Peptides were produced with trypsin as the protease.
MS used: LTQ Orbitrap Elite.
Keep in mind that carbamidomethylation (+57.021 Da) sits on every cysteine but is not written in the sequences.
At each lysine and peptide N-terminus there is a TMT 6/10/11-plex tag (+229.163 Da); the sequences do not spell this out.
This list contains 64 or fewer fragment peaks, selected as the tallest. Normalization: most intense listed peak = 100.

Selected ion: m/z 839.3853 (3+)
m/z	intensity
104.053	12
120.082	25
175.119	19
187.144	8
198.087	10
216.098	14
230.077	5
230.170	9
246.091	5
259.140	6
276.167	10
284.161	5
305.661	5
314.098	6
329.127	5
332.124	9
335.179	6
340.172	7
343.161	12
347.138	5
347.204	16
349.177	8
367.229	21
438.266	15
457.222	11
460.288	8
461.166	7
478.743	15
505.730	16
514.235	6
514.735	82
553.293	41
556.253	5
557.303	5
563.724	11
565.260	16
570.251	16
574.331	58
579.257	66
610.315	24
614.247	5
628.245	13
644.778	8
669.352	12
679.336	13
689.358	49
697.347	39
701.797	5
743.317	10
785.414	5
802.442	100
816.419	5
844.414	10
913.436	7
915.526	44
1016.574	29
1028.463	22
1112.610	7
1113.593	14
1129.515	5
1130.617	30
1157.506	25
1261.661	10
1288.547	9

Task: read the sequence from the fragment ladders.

Converting the precursor at m/z 839.3853 (3+) to neutral mass gives 2515.134 Da.

y series, reading in from the C-terminus, initial value water plus a proton (19.018):
y1 175.119: +156.101 = R
y2 276.167: +101.048 = T
y3 347.204: +71.037 = A
y4 460.288: +113.084 = L/I
y5 574.331: +114.043 = N
y6 689.358: +115.027 = D
y7 802.442: +113.084 = L/I
y8 915.526: +113.084 = L/I
y9 1016.574: +101.048 = T
y10 1130.617: +114.043 = N
y11 1261.661: +131.044 = M
Gap from the last y ion to MH+: 1254.48 = a gap, left open

The b ladder begins at 1.007 (a proton) and is read from the N-terminus:
b1 367.229: +366.222 = H with the terminal +229.16
b2 438.266: +71.037 = A
b3 553.293: +115.027 = D
b4 610.315: +57.022 = G
b5 697.347: +87.032 = S
b6 844.414: +147.067 = F

Given the precursor mass, the b ion at 844.414 and the y ion at 1261.661 break bonds that are 411.07 apart: a gap, left open

The steps fix HADGSF<411.07>MNTLLDNLATR, where a mass stands for residues that they leave open. Mass does not tell L from I, so L stands for either.

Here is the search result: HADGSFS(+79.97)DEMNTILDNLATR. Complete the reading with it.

S(+79.97)DE weighs 411.068, for the gap of 411.07.
The peptide's calculated mass is 2515.125 Da.

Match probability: 0.99
Labelled peaks: {"104.05": "Imm-M", "120.08": "Imm-F", "175.12": "y1", "198.09": "int(NT-H2O)", "216.10": "int(NT)", "230.08": "int(DN)", "230.17": "intact tag", "246.09": "int(MN)", "259.14": "y2-NH3", "276.17": "y2", "305.66": "b4++", "329.13": "int(MNT-H2O)", "340.17": "b5-H2O++", "343.16": "int(LDN)", "347.14": "int(MNT)", "347.20": "y3", "349.18": "b5++", "367.23": "b1", "438.27": "b2", "457.22": "b7-H3PO4++", "460.29": "y4", "514.74": "b8-H3PO4++", "553.29": "b3", "557.30": "y5-NH3", "563.72": "b8++", "574.33": "y5", "579.26": "b9-H3PO4++", "610.32": "b4", "628.25": "b9++", "644.78": "b10-H3PO4++", "669.35": "a5", "679.34": "b5-H2O", "689.36": "y6", "697.35": "b5", "701.80": "b11-H3PO4++", "785.41": "y7-NH3", "802.44": "y7", "816.42": "a6", "844.41": "b6", "913.44": "b7-H3PO4", "915.53": "y8", "1016.57": "y9", "1028.46": "b8-H3PO4", "1112.61": "y10-H2O", "1113.59": "y10-NH3", "1130.62": "y10", "1157.51": "b9-H3PO4", "1261.66": "y11", "1288.55": "b10-H3PO4"}